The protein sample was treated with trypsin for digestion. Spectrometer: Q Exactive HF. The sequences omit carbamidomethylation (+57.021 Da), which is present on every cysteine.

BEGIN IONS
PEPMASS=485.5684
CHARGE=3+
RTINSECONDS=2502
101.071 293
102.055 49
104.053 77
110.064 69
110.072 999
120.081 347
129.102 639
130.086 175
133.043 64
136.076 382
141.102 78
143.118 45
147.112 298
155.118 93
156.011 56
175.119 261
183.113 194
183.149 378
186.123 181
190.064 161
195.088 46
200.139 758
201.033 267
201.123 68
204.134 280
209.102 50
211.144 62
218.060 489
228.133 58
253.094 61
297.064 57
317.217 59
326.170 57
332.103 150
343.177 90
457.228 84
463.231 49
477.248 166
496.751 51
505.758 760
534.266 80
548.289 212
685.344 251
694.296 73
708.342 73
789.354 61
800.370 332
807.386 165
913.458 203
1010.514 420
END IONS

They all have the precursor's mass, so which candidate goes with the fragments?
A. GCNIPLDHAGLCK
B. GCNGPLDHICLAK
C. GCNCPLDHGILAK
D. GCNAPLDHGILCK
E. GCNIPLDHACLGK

E (GCNIPLDHACLGK). The number of matched b and y ions is 12 for A, 3 for B, 3 for C, 3 for D and 14 for E.

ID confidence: 0.99
Fragment annotation:
| m/z | ion |
|---|---|
| 110.072 | imm. H |
| 129.102 | y1-18 |
| 130.086 | y1-17 |
| 133.043 | imm. C(cam) |
| 147.112 | y1 |
| 183.149 | int IP-28 |
| 186.123 | y2-18 |
| 190.064 | a2 |
| 200.139 | int NI-28 |
| 204.134 | y2 |
| 209.102 | int HA |
| 211.144 | int IP |
| 218.060 | b2 |
| 228.133 | int NI |
| 253.094 | int DH |
| 317.217 | y3 |
| 326.170 | int PLD |
| 332.103 | b3 |
| 343.177 | y6^2 |
| 457.228 | y8^2 |
| 463.231 | int PLDH |
| 477.248 | y4 |
| 496.751 | y9-18^2 |
| 505.758 | y9^2 |
| 534.266 | int PLDHA |
| 548.289 | y5 |
| 685.344 | y6 |
| 694.296 | int PLDHAC |
| 800.370 | y7 |
| 913.458 | y8 |
| 1010.514 | y9 |